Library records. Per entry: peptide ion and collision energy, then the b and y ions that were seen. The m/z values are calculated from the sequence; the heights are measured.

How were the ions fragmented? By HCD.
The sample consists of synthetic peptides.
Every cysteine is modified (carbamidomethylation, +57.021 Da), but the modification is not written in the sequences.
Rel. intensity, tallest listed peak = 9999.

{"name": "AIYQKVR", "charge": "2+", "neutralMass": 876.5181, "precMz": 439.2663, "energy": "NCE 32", "peakList": [[693.404,9999,"y5"],[530.341,3501,"y4"],[402.282,2400,"y3"],[347.206,2099,"y5²⁺"],[175.119,1600,"y1"],[185.128,1100,"b2"],[274.187,600,"y2"],[403.748,400,"y6²⁺"],[806.488,300,"y6"],[265.674,200,"y4²⁺"],[348.192,100,"b3"]]}

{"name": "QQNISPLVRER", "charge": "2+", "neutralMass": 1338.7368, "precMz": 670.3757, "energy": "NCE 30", "peakList": [[175.119,9999,"y1"],[1165.632,3798,"b10"],[769.468,3401,"y6"],[371.167,3200,"b3"],[606.346,3100,"y10²⁺"],[257.124,3000,"b2"],[856.500,3000,"y7"],[1083.627,1600,"y9"],[542.317,1500,"y9²⁺"],[484.251,1000,"b4"]]}

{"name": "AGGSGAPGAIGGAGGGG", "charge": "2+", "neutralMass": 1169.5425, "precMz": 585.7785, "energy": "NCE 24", "peakList": [[770.379,9999,"y11"],[401.178,3999,"b6"],[432.184,3899,"y7"],[545.268,2500,"y8"],[739.373,2099,"b10"],[626.289,1700,"b9"],[247.104,1300,"y4"],[133.061,1200,"y2"],[924.453,800,"b13"],[190.082,700,"y3"],[330.141,700,"b5"],[375.162,700,"y6"],[796.395,500,"b11"],[853.416,500,"b12"],[1038.496,500,"b15"],[186.087,400,"b3"],[318.141,400,"y5"],[498.231,400,"b7"],[673.326,400,"y10"],[981.475,400,"b14"],[273.119,300,"b4"],[555.252,200,"b8"],[841.416,200,"y12"],[898.438,200,"y13"],[129.066,100,"b2"],[616.305,100,"y9"]]}

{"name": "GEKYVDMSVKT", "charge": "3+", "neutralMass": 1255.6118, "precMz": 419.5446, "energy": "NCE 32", "peakList": [[248.160,9999,"y2"],[434.261,7499,"y4"],[478.230,5600,"b4"],[692.325,5000,"b6"],[120.066,3300,"y1"],[577.298,2199,"b5"],[347.229,2099,"y3"],[565.301,1999,"y5"],[315.166,1700,"b3"],[187.071,1400,"b2"],[680.328,1300,"y6"],[217.634,500,"y4²⁺"],[412.186,500,"b7²⁺"],[942.460,400,"y8"],[283.154,300,"y5²⁺"]]}

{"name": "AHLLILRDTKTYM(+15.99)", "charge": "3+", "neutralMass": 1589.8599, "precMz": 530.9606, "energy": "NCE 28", "peakList": [[691.889,9999,"y11²⁺"],[209.103,4899,"b2"],[635.347,3300,"y10²⁺"],[322.187,1500,"b3"],[166.053,1100,"y1"],[578.805,600,"y9²⁺"],[329.117,500,"y2"],[631.883,400,"b11²⁺"],[522.263,300,"y8²⁺"],[713.414,300,"b12²⁺"],[760.419,300,"y12²⁺"],[430.164,200,"y3"],[435.271,200,"b4"],[466.787,200,"b8²⁺"],[581.359,200,"b10²⁺"],[659.307,200,"y5"],[548.355,100,"b5"]]}

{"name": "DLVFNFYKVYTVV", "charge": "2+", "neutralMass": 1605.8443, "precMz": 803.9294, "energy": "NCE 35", "peakList": [[229.118,9999,"b2"],[328.187,4199,"b3"],[217.155,2199,"y2"],[736.366,1500,"b6"],[1126.593,1500,"b9"],[899.430,700,"b7"],[118.086,600,"y1"],[475.255,500,"b4"],[589.298,500,"b5"],[708.429,500,"y6"],[871.492,400,"y7"],[1289.656,300,"b10"],[318.202,200,"y3"],[481.266,200,"y4"],[1018.561,200,"y8"],[1027.525,200,"b8"],[1132.604,100,"y9"],[1279.672,100,"y10"]]}

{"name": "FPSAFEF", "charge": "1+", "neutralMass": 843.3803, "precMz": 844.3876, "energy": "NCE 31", "peakList": [[403.198,9999,"b4"],[697.319,4399,"y6"],[245.128,4099,"b2"],[332.160,3798,"b3"],[679.309,3401,"b6"],[550.266,1999,"b5"],[442.197,900,"y3"]]}

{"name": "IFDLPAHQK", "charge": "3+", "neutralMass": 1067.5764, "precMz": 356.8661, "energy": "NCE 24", "peakList": [[580.320,9999,"y5"],[290.664,4099,"y5²⁺"],[478.253,3798,"y8²⁺"],[347.206,1700,"y6²⁺"],[693.404,1600,"y6"],[404.719,1100,"y7²⁺"],[808.431,1000,"y7"],[376.187,900,"b3"],[412.230,900,"y3"],[483.267,900,"y4"],[261.160,500,"b2"],[147.113,400,"y1"],[275.171,400,"y2"]]}

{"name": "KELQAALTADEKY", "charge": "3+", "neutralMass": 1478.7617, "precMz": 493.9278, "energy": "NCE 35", "peakList": [[641.362,9999,"b6"],[570.325,9742,"b5"],[310.176,7952,"y2"],[182.081,5898,"y1"],[726.330,5641,"y6"],[554.246,5128,"y4"],[625.283,4871,"y5"],[439.219,4361,"y3"],[499.287,4104,"b4"],[250.147,3334,"b4²⁺"],[258.145,2821,"b2"],[285.666,2564,"b5²⁺"],[754.446,2564,"b7"],[839.415,1795,"y7"],[321.184,1539,"b6²⁺"],[371.229,1539,"b3"],[363.669,1282,"y6²⁺"],[428.250,1026,"b8²⁺"],[313.145,513,"y5²⁺"],[649.851,257,"b12²⁺"]]}

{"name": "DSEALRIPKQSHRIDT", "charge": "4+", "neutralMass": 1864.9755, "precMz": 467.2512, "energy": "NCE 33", "peakList": [[512.299,9999,"y13³⁺"],[555.313,7499,"y14³⁺"],[120.066,5497,"y1"],[584.323,5297,"y15³⁺"],[728.369,4899,"y6"],[541.291,3000,"y9²⁺"],[856.427,2800,"y7"],[767.944,2700,"y13²⁺"],[203.066,2500,"b2"],[488.620,2099,"y12³⁺"],[641.337,1800,"y5"],[504.278,1600,"y4"],[732.426,1400,"y12²⁺"],[428.717,1300,"y7²⁺"],[544.637,1200,"b14³⁺"],[492.765,900,"y8²⁺"],[321.172,700,"y5²⁺"]]}

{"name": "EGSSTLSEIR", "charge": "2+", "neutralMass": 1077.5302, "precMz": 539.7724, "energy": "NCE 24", "peakList": [[504.278,9999,"y4"],[617.362,6450,"y5"],[718.409,3547,"y6"],[288.203,1774,"y2"],[417.246,1774,"y3"],[805.441,1774,"y7"],[175.119,1451,"y1"],[892.473,1129,"y8"],[187.071,645,"b2"],[274.103,484,"b3"],[949.495,484,"y9"],[361.135,323,"b4"],[403.224,323,"y7²⁺"],[446.740,323,"y8²⁺"],[462.183,323,"b5"],[359.708,161,"y6²⁺"]]}

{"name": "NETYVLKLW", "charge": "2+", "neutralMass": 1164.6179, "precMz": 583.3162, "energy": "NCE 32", "peakList": [[244.093,9999,"b2"],[446.276,6201,"y3"],[559.360,6000,"y4"],[205.097,5400,"y1"],[318.181,3701,"y2"],[658.429,3701,"y5"],[345.140,2900,"b3"],[821.492,2800,"y6"],[922.540,1999,"y7"],[607.272,1100,"b5"],[961.535,1100,"b8"],[508.204,900,"b4"],[720.356,500,"b6"],[411.250,300,"y6²⁺"],[848.451,200,"b7"]]}